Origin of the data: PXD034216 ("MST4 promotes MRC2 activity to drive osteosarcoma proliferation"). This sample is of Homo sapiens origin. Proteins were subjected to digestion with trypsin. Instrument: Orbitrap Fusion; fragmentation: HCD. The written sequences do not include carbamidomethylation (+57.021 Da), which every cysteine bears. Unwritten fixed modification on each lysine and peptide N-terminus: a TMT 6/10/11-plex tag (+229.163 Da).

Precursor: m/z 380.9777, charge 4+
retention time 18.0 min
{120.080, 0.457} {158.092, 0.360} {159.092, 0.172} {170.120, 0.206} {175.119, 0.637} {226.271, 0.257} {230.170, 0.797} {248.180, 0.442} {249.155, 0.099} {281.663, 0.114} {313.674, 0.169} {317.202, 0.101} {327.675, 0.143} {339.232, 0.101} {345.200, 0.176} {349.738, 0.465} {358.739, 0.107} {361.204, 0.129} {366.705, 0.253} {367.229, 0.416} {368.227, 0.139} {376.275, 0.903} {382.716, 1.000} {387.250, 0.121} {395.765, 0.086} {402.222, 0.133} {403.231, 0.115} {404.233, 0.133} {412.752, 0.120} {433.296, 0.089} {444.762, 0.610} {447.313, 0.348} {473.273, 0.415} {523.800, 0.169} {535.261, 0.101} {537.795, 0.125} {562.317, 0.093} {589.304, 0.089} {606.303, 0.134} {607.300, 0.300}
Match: KEGDGEAK [0.99]
Elemental formula: C57[13C]12H116N13[15N]3O21; Bond coverage: 6 of 7; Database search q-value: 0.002; Neutral mass: 1519.882 Da; Order taken from the database: K1-E2
Peak annotations: 230.170 = tag ion, 358.739 = b2²⁺, 376.275 = y1, 387.250 = b3²⁺, 444.762 = b4²⁺, 447.313 = y2, 473.273 = b5²⁺, 537.795 = b6²⁺